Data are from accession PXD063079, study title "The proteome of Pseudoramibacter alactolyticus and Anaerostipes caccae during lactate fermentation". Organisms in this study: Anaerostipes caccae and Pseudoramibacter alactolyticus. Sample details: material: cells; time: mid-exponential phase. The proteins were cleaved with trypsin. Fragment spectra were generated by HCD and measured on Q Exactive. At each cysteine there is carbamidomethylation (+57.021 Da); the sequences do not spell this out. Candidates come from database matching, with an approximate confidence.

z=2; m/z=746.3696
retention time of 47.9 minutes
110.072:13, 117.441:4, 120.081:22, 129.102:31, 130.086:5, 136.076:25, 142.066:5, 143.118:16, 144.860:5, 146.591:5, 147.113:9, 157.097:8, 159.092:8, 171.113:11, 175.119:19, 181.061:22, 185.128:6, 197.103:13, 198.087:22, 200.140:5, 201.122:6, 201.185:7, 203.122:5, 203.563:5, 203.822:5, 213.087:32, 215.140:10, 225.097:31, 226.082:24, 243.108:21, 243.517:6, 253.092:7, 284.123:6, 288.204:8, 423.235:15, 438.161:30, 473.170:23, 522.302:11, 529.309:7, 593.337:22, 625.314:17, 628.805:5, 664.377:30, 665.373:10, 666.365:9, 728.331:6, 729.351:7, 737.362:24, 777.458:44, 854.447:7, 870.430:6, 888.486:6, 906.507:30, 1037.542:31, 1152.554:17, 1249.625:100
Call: QNPDMELAAVFTR - near certain, 99%
Intensity explained: 66%; From protein: Meso-diaminopimelate D-dehydrogenase (ANACAC_02722, B0MGK4); Residues: 23-35; Species: Anaerostipes caccae; Observed mass: 1490.725 Da
Identified fragments: 120.081 immonium F, 143.118 int(AV-CO), 171.113 int(AV), 175.119 y1+, 185.128 int(LA), 213.087 int(PD), 225.097 b2-H2O+, 226.082 b2-NH3+, 243.108 b2+, 423.235 y3+, 438.161 b4-NH3+, 473.170 int(PDME), 522.302 y4+, 593.337 y5+, 625.314 y11++, 664.377 y6+, 737.362 p-H2O++, 777.458 y7+, 888.486 y8-H2O+, 906.507 y8+, 1037.542 y9+, 1152.554 y10+, 1249.625 y11+